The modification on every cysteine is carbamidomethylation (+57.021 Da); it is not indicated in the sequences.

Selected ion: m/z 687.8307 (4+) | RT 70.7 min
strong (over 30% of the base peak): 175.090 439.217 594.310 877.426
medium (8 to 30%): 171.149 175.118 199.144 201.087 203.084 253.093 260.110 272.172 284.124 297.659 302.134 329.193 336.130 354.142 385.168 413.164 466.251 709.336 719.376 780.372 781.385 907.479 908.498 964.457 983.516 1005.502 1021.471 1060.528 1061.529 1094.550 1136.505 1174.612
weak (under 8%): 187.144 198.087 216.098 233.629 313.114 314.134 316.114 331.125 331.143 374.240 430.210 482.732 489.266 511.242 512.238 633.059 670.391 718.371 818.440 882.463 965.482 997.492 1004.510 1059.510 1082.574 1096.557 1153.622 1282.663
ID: AMQSDVVLRPDTVAEDGSPADGAHGPR [99%]
Mods: none
Chemical formula: C113H182N36O42S
Mass error: +0.1 ppm
Share of listed intensity explained: 70%
Backbone bonds with an ion: 13 of 26
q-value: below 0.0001
Source protein: Carbon monoxide dehydrogenase large chain (coxL-2, Q5LQT9)
Species: Ruegeria pomeroyi
Precursor neutral mass: 2747.294 Da
Order not fixed by the main ion series: A1-M2, S4-E15, G22-A23
Fragment annotation:
- int(VV-CO), 171.15
- a2, 175.09
- y1, 175.12
- int(QS-H2O), 198.09
- int(VV), 199.14
- int(AE), 201.09
- b2, 203.08
- int(QS), 216.10
- y4(2+), 233.63
- y2, 272.17
- int(PAD), 284.12
- y6(2+), 297.66
- int(SDV), 302.13
- int(QSD-H2O), 313.11
- int(PDT), 314.13
- int(AED), 316.11
- y3, 329.19
- int(QSD), 331.13
- b3, 331.14
- y9-H2O(2+), 430.21
- y9(2+), 439.22
- y4, 466.25
- y10(2+), 482.73
- y11(2+), 511.24
- y6, 594.31
- y7, 709.34
- y8, 780.37
- y9, 877.43
- y10, 964.46
- y11, 1021.47
- y12, 1136.51

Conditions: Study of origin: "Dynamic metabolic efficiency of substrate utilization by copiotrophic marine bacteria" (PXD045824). The study's record names Alteromonas macleodii and Ruegeria pomeroyi DSS-3. Conditions of this sample: strain: DSS-3; material: cells; medium: acetate. The peptides come from proteins digested with trypsin. Measurements were performed with Orbitrap Fusion as the instrument.